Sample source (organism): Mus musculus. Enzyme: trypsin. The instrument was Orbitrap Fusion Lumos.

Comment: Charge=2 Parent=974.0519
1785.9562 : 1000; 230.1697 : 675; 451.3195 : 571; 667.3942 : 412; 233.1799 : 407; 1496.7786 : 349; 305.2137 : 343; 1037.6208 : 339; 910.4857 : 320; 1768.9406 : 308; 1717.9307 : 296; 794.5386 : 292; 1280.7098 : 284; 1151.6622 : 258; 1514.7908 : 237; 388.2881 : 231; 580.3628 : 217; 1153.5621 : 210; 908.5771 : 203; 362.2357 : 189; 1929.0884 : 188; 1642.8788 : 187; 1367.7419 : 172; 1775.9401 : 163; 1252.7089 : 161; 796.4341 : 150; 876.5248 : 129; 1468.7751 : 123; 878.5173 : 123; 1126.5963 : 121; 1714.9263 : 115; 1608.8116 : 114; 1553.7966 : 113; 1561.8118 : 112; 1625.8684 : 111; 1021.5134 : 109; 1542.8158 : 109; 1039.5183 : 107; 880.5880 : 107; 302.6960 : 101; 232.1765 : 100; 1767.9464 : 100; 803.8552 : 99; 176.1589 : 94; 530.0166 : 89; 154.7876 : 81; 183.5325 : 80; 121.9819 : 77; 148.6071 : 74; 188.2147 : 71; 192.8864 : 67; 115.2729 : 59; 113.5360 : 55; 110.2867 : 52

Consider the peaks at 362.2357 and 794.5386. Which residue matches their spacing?
Spacing 432.3029 -> lysine (K) with a TMTpro tag, residue mass 432.3021.

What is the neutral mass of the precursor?
1946.089 Da. Working: subtract the proton mass 1.00728 from the m/z, then multiply by 2.

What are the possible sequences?
1. (tmtpro)-GK(tmtpro)NENESEK(tmtpro) | secure, 99%

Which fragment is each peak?
305.2137 cleaved tag; 362.2357 b1; 451.3195 y1; 580.3628 y2; 667.3942 y3; 794.5386 b2; 796.4341 y4; 880.5880 a3; 908.5771 b3; 910.4857 y5; 1021.5134 y6-H2O; 1037.6208 b4; 1039.5183 y6; 1151.6622 b5; 1153.5621 y7; 1252.7089 a6; 1280.7098 b6; 1367.7419 b7; 1496.7786 b8

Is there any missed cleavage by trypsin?
Cleavage did not occur after K2; the total is 1.

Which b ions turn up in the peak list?
b1, b2, b3, b4, b5, b6, b7 and b8.